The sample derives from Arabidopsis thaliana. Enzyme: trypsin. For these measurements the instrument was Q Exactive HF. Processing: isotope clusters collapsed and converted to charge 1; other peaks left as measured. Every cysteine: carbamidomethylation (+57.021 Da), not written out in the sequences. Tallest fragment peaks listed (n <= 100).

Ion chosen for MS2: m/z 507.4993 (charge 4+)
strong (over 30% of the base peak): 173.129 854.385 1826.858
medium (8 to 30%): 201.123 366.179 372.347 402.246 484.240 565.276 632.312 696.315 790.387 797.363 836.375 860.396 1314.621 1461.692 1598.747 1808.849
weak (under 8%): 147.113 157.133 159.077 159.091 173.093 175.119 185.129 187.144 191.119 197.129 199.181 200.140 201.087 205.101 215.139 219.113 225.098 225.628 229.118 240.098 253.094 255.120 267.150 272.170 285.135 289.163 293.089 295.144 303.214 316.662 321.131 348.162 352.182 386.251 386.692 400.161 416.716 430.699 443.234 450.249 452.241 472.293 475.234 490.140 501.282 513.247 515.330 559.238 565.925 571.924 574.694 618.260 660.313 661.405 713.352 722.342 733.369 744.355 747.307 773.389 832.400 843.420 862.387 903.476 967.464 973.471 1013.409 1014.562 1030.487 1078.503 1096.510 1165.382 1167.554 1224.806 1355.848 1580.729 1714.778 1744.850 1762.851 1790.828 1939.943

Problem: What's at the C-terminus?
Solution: R (arginine).

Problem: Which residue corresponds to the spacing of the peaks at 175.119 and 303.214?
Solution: The match is lysine (K): gap 128.095, residue mass 128.095.

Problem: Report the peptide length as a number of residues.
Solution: Its length is 17 residues.

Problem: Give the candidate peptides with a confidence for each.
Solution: SLLDHFFAELGTMDM(ox)KR, 99%

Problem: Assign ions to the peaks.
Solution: 159.077 = internal GT | 173.093 = internal AE-CO | 173.129 = a2 | 175.119 = y1 | 191.119 = internal FA-CO | 201.087 = internal AE | 201.123 = b2 | 219.113 = internal FA | 225.098 = internal DH-CO | 225.628 = y3++ | 229.118 = internal LD | 253.094 = internal DH | 267.150 = internal FF-CO | 285.135 = internal HF | 295.144 = internal FF | 303.214 = y2 | 366.179 = y9+++ | 386.251 = y3-CH4SO | 400.161 = internal DHF | 450.249 = y3 | 452.241 = y8-CH4SO++ | 475.234 = y8-H2O++ | 484.240 = y8++ | 513.247 = internal LDHF | 565.276 = y4 | 571.924 = y14+++ | 696.315 = y5 | 713.352 = b6 | 722.342 = y12-H2O++ | 733.369 = y6-CH4SO | 790.387 = y7-CH4SO | 797.363 = y6 | 836.375 = y7-H2O | 854.385 = y7 | 903.476 = y8-CH4SO | 967.464 = y8 | 1078.503 = y9-H2O | 1096.510 = y9 | 1167.554 = y10 | 1314.621 = y11 | 1461.692 = y12 | 1580.729 = y13-H2O | 1598.747 = y13 | 1762.851 = y15-CH4SO | 1808.849 = y15-H2O | 1826.858 = y15 | 1939.943 = y16

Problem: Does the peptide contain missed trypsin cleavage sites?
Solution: Missed cleavage count: 1; located after K16.

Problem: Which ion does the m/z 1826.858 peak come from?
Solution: m/z 1826.858 represents y15, namely the last 15 residues (LDHFFAELGTMDMKR), charge 1+.

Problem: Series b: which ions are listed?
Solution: b2 and b6.